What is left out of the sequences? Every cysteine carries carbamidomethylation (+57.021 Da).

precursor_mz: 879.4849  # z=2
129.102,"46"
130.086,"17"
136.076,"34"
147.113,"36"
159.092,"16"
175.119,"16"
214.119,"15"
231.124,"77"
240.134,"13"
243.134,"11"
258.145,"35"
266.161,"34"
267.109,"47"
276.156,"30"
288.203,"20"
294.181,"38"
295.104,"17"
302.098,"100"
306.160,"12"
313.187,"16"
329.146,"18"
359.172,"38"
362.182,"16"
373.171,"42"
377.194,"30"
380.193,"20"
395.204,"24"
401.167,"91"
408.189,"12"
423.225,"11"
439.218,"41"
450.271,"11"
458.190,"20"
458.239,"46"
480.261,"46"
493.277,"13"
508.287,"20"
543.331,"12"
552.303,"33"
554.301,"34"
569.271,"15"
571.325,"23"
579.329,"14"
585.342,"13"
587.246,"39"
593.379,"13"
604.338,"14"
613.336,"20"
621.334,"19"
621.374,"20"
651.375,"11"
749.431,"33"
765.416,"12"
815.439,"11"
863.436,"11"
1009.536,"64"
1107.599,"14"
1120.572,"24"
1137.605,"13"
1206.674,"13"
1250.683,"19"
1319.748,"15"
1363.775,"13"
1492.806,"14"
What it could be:
#1 KHELLQPFNVLYEK (secure)
Modified residues: none | Chemical formula: C83H128N20O22 | Calculated mass: 1756.9512 Da | Backbone bonds with an ion: 12 of 13 | From protein: Proliferation-associated protein 2G4 (PA2G4, Q9UQ80)
Fragment matches: 1009.536 -> y8; 458.239 -> internal-PFNV; 129.102 -> y1-H2O; 439.218 -> y3; 359.172 -> internal-PFN; 147.113 -> y1; 258.145 -> y2-H2O; 136.076 -> Imm-Y; 266.161 -> b2; 554.301 -> b9 2+; 552.303 -> y4; 749.431 -> b6; 276.156 -> y2; 377.194 -> b3-H2O; 395.204 -> b3; 1120.572 -> y9-NH3; 571.325 -> internal-PFNVL; 380.193 -> internal-HEL; 508.287 -> b4; 621.374 -> b5; 1250.683 -> y10; 130.086 -> y1-NH3; 362.182 -> internal-HEL-H2O; 1319.748 -> b11; 1492.806 -> y12; 1107.599 -> b9; 1137.605 -> y9; 493.277 -> internal-HELL; 593.379 -> a5; 1363.775 -> y11; 1206.674 -> b10; 765.416 -> y6; 815.439 -> y13 2+; 651.375 -> y5

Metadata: Sample: Homo sapiens. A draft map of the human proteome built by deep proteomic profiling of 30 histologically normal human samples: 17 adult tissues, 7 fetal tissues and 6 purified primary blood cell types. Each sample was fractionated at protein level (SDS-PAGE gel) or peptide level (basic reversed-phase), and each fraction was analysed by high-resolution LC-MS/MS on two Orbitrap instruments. Experimental condition: clinical group: histologically normal; time: adult; material: monocytes; extract: basic reversed-phase peptide fractionation; method: basic reversed-phase fractionation, LTQ Orbitrap Elite; fraction: 02. The peptide ions were fragmented by HCD.